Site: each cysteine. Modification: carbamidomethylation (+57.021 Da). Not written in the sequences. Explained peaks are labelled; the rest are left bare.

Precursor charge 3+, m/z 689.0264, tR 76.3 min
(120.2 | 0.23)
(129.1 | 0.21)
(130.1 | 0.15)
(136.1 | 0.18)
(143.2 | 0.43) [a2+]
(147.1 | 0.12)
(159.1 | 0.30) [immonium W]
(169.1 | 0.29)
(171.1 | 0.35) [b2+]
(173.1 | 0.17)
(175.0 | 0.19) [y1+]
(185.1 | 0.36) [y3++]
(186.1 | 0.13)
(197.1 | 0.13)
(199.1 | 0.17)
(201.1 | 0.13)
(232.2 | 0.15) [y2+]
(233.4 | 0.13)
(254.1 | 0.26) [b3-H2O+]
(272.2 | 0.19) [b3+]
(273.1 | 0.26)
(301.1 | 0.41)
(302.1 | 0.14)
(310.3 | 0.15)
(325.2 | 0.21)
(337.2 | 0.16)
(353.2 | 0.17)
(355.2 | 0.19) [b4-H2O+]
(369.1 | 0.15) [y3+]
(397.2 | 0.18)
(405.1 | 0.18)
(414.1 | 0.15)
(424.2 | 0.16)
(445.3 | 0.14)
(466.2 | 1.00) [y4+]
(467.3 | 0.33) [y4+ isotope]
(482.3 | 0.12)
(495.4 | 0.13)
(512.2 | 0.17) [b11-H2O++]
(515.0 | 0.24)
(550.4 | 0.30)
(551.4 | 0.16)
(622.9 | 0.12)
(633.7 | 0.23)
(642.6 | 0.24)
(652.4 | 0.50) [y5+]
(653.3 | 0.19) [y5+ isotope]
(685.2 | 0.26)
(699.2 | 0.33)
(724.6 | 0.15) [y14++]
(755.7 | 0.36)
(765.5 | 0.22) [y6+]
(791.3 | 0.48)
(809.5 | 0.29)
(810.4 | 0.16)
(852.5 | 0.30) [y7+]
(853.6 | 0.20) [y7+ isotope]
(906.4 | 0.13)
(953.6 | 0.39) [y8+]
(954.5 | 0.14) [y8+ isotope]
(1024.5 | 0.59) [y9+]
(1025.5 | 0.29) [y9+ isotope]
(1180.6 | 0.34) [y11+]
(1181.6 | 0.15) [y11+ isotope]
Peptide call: GLTTMNAPVGVATSIWPHGR [firm]
Modifications: none; Theoretical neutral mass: 2064.0575 Da; Error: -0.1 ppm; Backbone bonds with an ion: 13 of 19; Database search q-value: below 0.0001; Protein: N-carbamoyl-L-amino acid hydrolase (MSMEG_1180, A0QRN4); Position in protein: 196-215; Measured neutral mass: 2064.057 Da

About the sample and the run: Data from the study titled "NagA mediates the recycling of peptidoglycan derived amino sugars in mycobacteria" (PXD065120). Organism of origin: Mycolicibacterium smegmatis. Sample details: material: whole cells; medium: Middlebrook 7H9; time: mid-exponential phase (OD600 0.8); genotype: nagA deletion mutant. Proteolysis: trypsin. Analysis was carried out on Orbitrap Fusion. Low-resolution MS/MS; allow 0.5 m/z on fragment masses.